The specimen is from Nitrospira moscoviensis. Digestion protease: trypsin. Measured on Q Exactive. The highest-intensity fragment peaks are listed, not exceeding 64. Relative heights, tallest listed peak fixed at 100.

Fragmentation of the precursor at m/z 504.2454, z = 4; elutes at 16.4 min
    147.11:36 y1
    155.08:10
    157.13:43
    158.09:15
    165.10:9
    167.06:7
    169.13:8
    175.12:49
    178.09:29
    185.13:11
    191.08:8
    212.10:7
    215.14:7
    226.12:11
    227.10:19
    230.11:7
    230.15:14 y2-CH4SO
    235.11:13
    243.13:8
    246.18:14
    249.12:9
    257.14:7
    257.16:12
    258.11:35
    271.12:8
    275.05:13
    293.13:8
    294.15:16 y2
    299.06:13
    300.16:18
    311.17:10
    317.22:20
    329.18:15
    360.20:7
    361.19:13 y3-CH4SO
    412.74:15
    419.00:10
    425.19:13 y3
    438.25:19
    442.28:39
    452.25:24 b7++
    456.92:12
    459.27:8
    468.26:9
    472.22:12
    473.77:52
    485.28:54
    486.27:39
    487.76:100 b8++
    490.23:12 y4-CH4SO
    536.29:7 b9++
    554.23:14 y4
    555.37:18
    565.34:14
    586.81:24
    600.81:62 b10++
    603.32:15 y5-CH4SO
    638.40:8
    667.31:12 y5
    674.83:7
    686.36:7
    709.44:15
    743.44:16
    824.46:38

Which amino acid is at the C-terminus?
The residue is lysine (K).

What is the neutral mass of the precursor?
The value is 2012.952 Da, the product of (m/z − 1.00728) and 4.

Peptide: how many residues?
Residues: 16.

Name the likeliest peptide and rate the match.
RLREQGYAPEM[+15.9949]IEMM[+15.9949]K - highly likely, 90%; RLREQGYAPEM[+15.9949]IEM[+15.9949]MK - less likely, 10%
Positional isomers that this scan does not fully resolve.

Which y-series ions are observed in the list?
y1, y2, y3, y4 and y5.